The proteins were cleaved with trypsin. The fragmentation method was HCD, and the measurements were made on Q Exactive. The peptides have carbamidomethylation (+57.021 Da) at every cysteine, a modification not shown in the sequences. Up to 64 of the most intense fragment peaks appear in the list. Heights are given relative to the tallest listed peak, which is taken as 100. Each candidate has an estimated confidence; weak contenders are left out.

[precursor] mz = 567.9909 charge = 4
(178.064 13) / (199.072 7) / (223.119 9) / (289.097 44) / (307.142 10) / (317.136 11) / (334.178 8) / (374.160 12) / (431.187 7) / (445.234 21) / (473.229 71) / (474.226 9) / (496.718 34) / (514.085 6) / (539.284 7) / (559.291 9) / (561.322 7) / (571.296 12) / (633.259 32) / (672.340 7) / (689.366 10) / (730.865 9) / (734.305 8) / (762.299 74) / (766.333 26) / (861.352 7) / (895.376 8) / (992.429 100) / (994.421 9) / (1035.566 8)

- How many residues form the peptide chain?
  It has 17 residues.

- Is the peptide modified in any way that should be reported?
  Yes: a diglycine remnant of ubiquitin on K15.

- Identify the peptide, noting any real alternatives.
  {"RCGVCEVCQQPECGK[GG]CK": "99%"}

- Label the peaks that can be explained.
  internal CQ (289.10) | y2 (307.14) | b2 (317.14) | b3 (374.16) | b7 2+ (431.19) | a4 (445.23) | b4 (473.23) | y7 2+ (496.72) | b5 (633.26) | a6 (734.31) | b6 (762.30) | y5 (766.33) | y6 (895.38) | y7 (992.43)

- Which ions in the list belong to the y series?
  y2, y5, y6 and y7.

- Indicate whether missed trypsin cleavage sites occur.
  The missed-cleavage count is 1, with no cut after R1.

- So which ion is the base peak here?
  m/z 992.429, ion y7, the last 7 residues (PECGKCK), charge 1+.

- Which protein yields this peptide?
  DNA (cytosine-5)-methyltransferase 1 (Dnmt1, P13864), residues 655 to 671.